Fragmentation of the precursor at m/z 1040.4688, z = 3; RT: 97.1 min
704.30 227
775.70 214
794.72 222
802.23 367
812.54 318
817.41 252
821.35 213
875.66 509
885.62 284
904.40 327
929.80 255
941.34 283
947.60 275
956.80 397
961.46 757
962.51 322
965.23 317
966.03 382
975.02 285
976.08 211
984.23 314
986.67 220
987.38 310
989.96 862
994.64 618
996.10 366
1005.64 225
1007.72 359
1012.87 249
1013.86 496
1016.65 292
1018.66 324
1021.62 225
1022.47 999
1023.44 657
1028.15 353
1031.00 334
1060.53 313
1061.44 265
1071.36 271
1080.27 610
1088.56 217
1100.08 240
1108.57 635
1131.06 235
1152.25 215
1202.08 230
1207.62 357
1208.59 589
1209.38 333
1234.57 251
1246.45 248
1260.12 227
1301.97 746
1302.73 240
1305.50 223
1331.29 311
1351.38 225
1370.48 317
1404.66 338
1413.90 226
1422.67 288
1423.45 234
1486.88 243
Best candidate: GIM[+31.9898]EGEYDHLPEQAFYM[+15.9949]VGSIEEAVEK
Confidence: fair
Fragment annotation:
y6: 704.30
b14^2: 802.23
y7: 817.41
b15^2: 875.66
y8: 904.40
y24^3: 929.80
b16^2: 956.80
y9: 961.46
y9 isotope: 962.51
b17-H2O^2 or y26^3: 1021.62
y10: 1060.53
y10 isotope: 1061.44
b18^2: 1080.27
b19^2: 1108.57
b20^2: 1152.25
y11: 1207.62
b21^2: 1208.59
y12: 1370.48
b25^2: 1422.67

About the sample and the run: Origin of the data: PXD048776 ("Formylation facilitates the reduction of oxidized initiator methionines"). Organism of origin: Escherichia coli. In vitro reduction of oxidized formylated substrate by MsrA or MsrB; peptides analysed on a 30 cm C18 nanoLC column with an Easy nLC-1200 coupled to an Orbitrap Fusion Lumos, positive mode, data-dependent acquisition with CID ion-trap MS2. Protein digestion was performed with trypsin. For these spectra the fragmentation method was CID. Fragment m/z values are accurate only to about 0.5.